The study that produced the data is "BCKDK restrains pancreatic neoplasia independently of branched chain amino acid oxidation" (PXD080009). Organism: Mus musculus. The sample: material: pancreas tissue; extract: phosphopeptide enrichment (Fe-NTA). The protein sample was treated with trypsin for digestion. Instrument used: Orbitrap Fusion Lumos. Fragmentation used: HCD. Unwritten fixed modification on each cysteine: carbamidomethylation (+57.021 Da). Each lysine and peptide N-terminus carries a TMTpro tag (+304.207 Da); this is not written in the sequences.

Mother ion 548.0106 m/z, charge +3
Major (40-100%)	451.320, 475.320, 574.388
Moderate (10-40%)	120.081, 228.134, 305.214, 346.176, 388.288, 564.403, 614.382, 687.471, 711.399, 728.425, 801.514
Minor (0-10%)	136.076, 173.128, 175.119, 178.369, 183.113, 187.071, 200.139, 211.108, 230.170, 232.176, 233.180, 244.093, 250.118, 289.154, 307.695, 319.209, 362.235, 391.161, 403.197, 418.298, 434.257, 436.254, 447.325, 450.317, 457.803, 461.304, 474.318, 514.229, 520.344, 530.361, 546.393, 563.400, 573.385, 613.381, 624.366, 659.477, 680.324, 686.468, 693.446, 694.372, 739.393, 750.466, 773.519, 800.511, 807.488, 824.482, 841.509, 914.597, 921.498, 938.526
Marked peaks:
574.39,b3+
451.32,y1+
475.32,b2+
801.51,b5+
687.47,b4+
614.38,y2+
728.43,y3+
228.13,internal IN
711.40,y3-NH3+
305.21,intact tag
546.39,a3+
136.08,imm Y
362.24,b1+
447.33,a2+
200.14,internal IN-CO
773.52,a5+
824.48,y4-NH3+
841.51,y4+
938.53,y5-NH3+
914.60,b6+
659.48,a4+
307.70,y2++
Shortlist:
* GLVINLNYK (prob. 99%)
Mods: only the fixed ones
Elemental formula: C64[13C]14H130N14[15N]4O19
Calculated monoisotopic mass: 1641.0111 Da
Precursor error: -0.7 ppm
Share of listed intensity explained: 70%
Bond coverage: 8 of 8
Protein: Translocon-associated protein subunit alpha (Ssr1, Q9CY50)
Protein positions: 170-178
Organism: Mus musculus
Peptide ends: one end was not made by the enzyme
Residues whose order the peaks leave open: none